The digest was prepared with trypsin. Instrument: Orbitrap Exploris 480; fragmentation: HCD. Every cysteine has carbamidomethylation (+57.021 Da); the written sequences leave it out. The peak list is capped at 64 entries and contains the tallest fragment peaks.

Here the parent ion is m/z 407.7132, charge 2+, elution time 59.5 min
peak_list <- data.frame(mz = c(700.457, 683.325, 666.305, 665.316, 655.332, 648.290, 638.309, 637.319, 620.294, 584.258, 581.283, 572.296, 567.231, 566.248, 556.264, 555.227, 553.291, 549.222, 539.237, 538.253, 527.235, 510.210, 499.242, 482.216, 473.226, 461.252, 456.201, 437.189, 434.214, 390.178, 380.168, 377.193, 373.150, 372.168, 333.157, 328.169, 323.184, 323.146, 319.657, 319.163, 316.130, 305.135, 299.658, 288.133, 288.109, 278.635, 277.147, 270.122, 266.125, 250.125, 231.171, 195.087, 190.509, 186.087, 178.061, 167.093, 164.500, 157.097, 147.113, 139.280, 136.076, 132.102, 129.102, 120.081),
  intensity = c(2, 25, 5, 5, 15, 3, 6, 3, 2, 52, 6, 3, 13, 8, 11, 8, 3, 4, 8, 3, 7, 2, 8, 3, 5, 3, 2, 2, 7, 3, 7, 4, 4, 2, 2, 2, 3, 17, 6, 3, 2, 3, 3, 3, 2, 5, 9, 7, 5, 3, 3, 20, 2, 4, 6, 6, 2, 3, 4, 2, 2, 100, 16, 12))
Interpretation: GHQGFGVL (99%)
Intensity explained: 70%; Order not fixed by the main ion series: G1-H2
Peak labels: {"120.08": "Imm-F", "129.10": "GV-28 internal", "132.10": "y1", "157.10": "GV internal", "167.09": "a2", "186.09": "QG internal", "195.09": "b2", "231.17": "y2", "266.13": "HQ internal", "305.14": "b3-18", "323.15": "b3", "333.16": "QGF internal", "380.17": "b4", "390.18": "QGFG internal", "499.24": "a5", "510.21": "b5-17", "527.24": "b5", "556.26": "a6", "566.25": "b6-18", "567.23": "b6-17", "584.26": "b6", "655.33": "a7", "665.32": "b7-18", "666.31": "b7-17", "683.33": "b7"}